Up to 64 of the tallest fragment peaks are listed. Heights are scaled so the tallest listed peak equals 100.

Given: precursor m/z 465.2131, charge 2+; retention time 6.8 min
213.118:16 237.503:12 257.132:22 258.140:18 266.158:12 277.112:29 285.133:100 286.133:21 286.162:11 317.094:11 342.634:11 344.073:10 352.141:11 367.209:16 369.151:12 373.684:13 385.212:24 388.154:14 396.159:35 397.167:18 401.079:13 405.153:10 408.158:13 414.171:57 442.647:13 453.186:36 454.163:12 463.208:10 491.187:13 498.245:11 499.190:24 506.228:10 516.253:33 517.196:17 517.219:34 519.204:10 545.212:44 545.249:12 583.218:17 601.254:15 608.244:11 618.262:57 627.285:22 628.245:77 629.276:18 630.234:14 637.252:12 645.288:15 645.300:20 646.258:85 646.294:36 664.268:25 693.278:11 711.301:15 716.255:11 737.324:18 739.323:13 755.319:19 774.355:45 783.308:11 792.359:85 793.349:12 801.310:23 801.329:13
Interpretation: HFEMTHK (confidence 98%)
PTMs: none
Calculated monoisotopic mass: 928.4225 Da
Precursor mass error: -11.7 ppm
Share of listed intensity explained: 56%
Bond coverage: 6 of 6
Stretches of unproven order: none
Fragment annotation: 285.13 is b2, 646.26 is b5, 792.36 is y6, 628.25 is b5-H2O, 414.17 is b3, 618.26 is a5, 774.36 is y6-H2O, 545.21 is b4, 396.16 is b3-H2O, 517.22 is a4, 516.25 is y4, 385.21 is y3, 499.19 is int(EMTH), 257.13 is a2, 627.29 is y5-H2O, 645.30 is y5, 755.32 is a6, 367.21 is y3-H2O, 266.16 is y2-H2O, 498.25 is y4-H2O, 783.31 is b6

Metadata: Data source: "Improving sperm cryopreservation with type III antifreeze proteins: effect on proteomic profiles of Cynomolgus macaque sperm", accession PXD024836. Sample details: organism: Macaca fascicularis; material: sperm. Cleaved with trypsin. Measured on timsTOF Pro.